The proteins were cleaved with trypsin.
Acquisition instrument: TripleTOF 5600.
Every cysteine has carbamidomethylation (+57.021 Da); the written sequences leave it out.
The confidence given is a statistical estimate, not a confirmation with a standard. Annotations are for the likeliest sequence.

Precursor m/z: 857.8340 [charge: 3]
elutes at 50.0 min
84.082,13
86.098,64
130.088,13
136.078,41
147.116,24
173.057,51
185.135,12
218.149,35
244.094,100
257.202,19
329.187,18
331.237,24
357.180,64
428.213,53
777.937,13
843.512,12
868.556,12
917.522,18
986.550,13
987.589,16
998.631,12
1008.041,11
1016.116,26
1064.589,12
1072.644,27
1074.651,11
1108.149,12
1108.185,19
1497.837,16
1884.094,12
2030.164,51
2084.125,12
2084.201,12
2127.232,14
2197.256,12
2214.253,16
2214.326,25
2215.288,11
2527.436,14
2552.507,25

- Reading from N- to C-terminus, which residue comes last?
  Residue: lysine (K).

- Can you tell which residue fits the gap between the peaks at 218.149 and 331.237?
  Observed difference: 113.088. Matching residue: leucine or isoleucine (L/I). Residue mass: 113.084.

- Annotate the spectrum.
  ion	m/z
b2	244.094
b3	357.180
imm. L/I	86.098
b4	428.213
b1	173.057
imm. Y	136.078
y2	218.149
y20++	1072.644
y19++	1016.116
y3	331.237
y21++	1108.185
a3	329.187
b18-H2O++	917.522
y18++	987.589
b14	1497.837
y20-NH3	2127.232
b15++	777.937
y1-NH3	130.088
imm. K-NH3	84.082
y16++	868.556
b20++	1064.589
y10	1074.651
b19++	1008.041

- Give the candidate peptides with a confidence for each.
  [Carbamyl]-EALALGHTPRPVLVGPVTYLLLAK, 90%

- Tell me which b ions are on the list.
  b1, b2, b3, b4, b14, b15, b19 and b20.

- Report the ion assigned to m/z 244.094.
  At m/z 244.094: b2, corresponding to the first 2 residues (EA), charge 1+.